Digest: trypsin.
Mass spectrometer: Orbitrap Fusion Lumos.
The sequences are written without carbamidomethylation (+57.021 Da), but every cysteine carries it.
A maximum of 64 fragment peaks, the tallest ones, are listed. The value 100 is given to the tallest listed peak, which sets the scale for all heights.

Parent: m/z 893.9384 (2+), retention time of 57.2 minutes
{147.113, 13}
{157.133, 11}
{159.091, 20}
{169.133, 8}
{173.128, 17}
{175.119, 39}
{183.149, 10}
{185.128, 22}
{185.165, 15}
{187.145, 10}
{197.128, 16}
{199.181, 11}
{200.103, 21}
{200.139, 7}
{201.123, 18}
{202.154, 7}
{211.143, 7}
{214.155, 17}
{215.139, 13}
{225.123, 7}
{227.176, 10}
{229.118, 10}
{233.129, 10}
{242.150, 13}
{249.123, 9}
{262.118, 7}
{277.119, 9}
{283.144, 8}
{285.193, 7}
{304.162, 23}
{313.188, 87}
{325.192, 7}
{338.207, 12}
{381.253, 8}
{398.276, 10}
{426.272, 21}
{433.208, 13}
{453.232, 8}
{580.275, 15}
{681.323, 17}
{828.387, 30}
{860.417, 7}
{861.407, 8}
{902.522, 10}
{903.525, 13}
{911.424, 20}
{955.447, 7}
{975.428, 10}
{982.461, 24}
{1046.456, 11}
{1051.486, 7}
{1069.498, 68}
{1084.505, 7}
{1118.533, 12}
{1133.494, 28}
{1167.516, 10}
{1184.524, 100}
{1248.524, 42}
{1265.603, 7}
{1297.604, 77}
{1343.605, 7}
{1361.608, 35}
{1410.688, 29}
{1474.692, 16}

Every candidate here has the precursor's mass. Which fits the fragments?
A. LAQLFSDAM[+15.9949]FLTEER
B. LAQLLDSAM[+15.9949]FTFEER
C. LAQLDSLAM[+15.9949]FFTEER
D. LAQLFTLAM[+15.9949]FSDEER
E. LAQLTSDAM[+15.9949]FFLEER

(B)

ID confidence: 99%
Ions assigned: a2 = 157.133; y1 = 175.119; b2 = 185.128; a3 = 285.193; y2 = 304.162; b3 = 313.188; a4 = 398.276; b4 = 426.272; y3 = 433.208; y4 = 580.275; y5 = 681.323; y6 = 828.387; y7-CH4SO = 911.424; y7 = 975.428; y8-CH4SO = 982.461; y8 = 1046.456; y9-CH4SO = 1069.498; y9 = 1133.494; y10-CH4SO = 1184.524; y10 = 1248.524; y11-CH4SO = 1297.604; y11-H2O = 1343.605; y11 = 1361.608; y12-CH4SO = 1410.688; y12 = 1474.692